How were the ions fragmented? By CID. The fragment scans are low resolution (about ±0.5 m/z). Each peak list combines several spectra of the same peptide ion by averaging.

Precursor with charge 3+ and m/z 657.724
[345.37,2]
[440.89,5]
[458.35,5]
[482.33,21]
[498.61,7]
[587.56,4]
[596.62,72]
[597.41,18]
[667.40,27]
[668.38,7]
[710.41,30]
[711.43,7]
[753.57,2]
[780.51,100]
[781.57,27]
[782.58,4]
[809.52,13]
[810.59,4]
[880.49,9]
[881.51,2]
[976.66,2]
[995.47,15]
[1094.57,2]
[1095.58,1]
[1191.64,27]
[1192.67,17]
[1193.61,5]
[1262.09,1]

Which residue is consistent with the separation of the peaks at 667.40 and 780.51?
The spacing of 113.11 matches leucine or isoleucine (L/I), whose residue mass is 113.08.

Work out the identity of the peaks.
m/z 780.51: b5
m/z 596.62: y11(2+)
m/z 710.41: y6
m/z 781.57: b5 iso1
m/z 1191.64: y11
m/z 667.40: b4
m/z 482.33: y4
m/z 1192.67: y11 iso1
m/z 995.47: y9
m/z 809.52: y7
m/z 880.49: y8
m/z 668.38: b4 iso1
m/z 711.43: y6 iso1
m/z 498.61: y9(2+)
m/z 440.89: y8(2+)
m/z 587.56: y11-H2O(2+)
m/z 810.59: y7 iso1
m/z 1094.57: y10
m/z 345.37: y3
m/z 881.51: y8 iso1
m/z 976.66: b7
m/z 1095.58: y10 iso1

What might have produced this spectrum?
[TMT6plex]-INPLIPVDAVIDHAVR
Est. probability: 99%

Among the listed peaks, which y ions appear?
y3, y4, y6, y7, y8, y9, y10 and y11.

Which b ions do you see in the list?
b4, b5 and b7.